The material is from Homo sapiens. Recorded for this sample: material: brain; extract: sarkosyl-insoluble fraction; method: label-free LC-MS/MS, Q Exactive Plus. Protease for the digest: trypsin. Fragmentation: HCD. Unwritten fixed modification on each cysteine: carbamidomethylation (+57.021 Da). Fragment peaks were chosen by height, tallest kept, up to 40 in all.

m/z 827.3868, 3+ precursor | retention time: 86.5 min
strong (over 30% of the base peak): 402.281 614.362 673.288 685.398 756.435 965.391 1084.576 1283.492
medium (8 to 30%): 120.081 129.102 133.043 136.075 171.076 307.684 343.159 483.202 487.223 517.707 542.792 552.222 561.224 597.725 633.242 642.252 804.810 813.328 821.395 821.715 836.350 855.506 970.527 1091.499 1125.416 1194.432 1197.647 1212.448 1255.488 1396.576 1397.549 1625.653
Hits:
- RDQSGEYECSALNDVAAPDVRK [very high, 99%]
Elemental formula: C101H162N32O39S; Calculated monoisotopic mass: 2479.1398 Da; Precursor mass error: -0.5 ppm; Explained intensity: 90%; Bonds covered: 14 of 21; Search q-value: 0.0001; From protein: Opioid-binding protein/cell adhesion molecule (OPCML, Q14982); Residues: 194-215; Taxon: Homo sapiens; Neutral mass: 2479.139 Da; Stretches of unproven order: R1-S4, G5-E6, P18-D19, V20-K22
Labelled peaks: y3 402.281 | y5 614.362 | y5++ 307.684 | y6 685.398 | y7 756.435 | y8 855.506 | y9 970.527 | y10 1084.576 | y10++ 542.792 | y11 1197.647 | b4 487.223 | b6 673.288 | b7 836.350 | b8 965.391 | b8++ 483.202 | b9 1125.416 | b10 1212.448 | b11 1283.492 | b11++ 642.252 | b12 1396.576 | b14 1625.653 | b14++ 813.328 | y1-H2O 129.102 | b10-H2O 1194.432 | b10-H2O++ 597.725 | b11-H2O++ 633.242 | b14-NH3++ 804.810 | precursor-NH3+++ 821.715 | LND internal 343.159 | imm C(cam) 133.043 | imm Y 136.075